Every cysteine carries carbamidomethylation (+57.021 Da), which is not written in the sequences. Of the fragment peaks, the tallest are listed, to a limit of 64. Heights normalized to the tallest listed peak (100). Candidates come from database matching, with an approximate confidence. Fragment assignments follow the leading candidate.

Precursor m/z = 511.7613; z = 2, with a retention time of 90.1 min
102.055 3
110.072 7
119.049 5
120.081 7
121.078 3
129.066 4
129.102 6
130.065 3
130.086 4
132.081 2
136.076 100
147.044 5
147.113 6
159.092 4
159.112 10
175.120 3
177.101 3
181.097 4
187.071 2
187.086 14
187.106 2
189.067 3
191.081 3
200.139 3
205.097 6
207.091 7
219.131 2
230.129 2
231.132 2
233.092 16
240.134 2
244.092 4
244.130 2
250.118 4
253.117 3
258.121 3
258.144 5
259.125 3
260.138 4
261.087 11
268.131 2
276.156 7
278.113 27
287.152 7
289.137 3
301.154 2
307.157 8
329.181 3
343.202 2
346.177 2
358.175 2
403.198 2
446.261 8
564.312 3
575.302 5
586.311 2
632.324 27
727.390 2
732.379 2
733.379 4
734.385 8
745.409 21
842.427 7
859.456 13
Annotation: imm. E at 102.06 | y1-H2O at 129.10 | y1-NH3 at 130.09 | imm. Y at 136.08 | y1 at 147.11 | internal-GE at 187.07 | internal-GEG at 244.09 | a2 at 250.12 | y2-H2O at 258.14 | b2-NH3 at 261.09 | y2 at 276.16 | b2 at 278.11 | y4 at 446.26 | y5 at 575.30 | y6 at 632.32 | y7 at 745.41 | y8-NH3 at 842.43 | y8 at 859.46
Interpretation: YNLGEGLEK
Probability: 99%
Theoretical neutral mass: 1021.5080 Da
Error: +0.0 ppm
Measured neutral mass: 1021.508 Da
Order taken from the database: G6-L7

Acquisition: The analysed material came from Physcomitrium patens. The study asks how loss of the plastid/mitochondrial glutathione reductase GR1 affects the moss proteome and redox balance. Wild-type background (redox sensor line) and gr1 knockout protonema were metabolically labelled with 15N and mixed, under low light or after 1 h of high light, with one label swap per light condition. The digestion used trypsin. Data were collected with HCD fragmentation on Q Exactive.